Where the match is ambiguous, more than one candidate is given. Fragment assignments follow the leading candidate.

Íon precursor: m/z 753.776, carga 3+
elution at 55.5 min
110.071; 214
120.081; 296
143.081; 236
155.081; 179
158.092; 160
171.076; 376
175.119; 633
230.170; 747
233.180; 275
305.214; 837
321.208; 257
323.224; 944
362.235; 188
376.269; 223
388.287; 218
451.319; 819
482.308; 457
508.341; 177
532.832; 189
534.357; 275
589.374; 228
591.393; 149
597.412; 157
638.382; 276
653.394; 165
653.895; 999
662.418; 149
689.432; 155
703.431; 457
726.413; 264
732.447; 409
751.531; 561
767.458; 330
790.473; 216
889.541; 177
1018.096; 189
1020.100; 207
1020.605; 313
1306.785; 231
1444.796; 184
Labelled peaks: none
Shortlist: none found
Observed mass: 2258.306 Da

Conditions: The specimen is from Homo sapiens. Enzyme used for proteolysis: trypsin. Recorded with HCD fragmentation (instrument: Orbitrap Exploris 480).